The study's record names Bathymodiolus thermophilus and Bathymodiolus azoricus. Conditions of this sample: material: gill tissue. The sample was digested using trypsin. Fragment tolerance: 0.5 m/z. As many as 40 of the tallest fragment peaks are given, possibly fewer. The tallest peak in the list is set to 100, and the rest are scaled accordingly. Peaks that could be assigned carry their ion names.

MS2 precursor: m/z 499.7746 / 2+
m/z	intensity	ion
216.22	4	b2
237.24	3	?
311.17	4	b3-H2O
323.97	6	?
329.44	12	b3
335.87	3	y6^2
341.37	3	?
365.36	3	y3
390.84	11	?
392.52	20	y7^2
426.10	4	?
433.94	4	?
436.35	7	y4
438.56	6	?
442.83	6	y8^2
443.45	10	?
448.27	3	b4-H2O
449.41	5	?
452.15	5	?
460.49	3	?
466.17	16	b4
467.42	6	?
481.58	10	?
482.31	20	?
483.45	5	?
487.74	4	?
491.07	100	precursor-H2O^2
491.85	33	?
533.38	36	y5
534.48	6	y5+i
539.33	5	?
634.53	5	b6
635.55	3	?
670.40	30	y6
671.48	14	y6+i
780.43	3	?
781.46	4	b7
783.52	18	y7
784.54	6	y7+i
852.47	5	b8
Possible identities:
  NTIHPAFAK | 99%
Modifications: none
Molecular formula: C46H71N13O12
Calculated monoisotopic mass: 997.5345 Da
Mass error: +0.1 ppm
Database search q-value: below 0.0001
Observed mass: 997.535 Da